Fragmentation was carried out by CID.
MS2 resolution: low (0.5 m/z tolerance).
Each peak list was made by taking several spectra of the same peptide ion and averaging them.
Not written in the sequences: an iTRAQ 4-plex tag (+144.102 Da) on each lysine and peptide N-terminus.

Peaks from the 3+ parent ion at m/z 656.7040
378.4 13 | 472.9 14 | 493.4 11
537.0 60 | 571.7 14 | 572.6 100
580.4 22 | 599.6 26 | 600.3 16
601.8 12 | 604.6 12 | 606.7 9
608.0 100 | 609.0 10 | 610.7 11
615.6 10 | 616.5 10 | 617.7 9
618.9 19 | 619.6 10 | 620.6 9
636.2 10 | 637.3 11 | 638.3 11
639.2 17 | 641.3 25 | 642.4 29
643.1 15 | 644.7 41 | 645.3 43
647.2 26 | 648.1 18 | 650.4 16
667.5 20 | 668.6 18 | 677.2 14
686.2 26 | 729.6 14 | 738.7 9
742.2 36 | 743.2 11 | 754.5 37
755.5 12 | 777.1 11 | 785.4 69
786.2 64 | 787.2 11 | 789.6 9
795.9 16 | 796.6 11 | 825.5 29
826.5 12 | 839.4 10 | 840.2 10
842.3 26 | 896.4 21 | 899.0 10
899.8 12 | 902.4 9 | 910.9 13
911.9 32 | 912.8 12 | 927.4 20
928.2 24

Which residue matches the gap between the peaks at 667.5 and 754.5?
The difference is 87.0, which corresponds to serine (S), residue mass 87.0.

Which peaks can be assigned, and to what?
{"y3 +DSK": 493.4, "y4 +S": 580.4, "y5 +S": 667.5, "y6 +S": 754.5, "y7 +A": 825.5, "y8 +A": 896.4, "b6++": 472.9, "b7++ +Q": 537.0, "b8++ +A": 572.6, "b9++ +A": 608.0, "b12++ +SSS": 738.7, "y5-NH3": 650.4, "y6 iso1": 755.5, "y7 iso1": 826.5}

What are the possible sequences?
KITAELQAASSSDSK (99%)

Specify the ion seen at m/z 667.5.
m/z 667.5 is labelled y5, which refers to the last 5 residues (SSDSK), charge 1+.

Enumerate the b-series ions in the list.
b6, b7, b8, b9 and b12.

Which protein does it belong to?
Beta carbonic anhydrase 2, chloroplastic (BCA2, P42737), residues 105 to 119.

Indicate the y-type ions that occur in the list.
y3, y4, y5, y6, y7 and y8.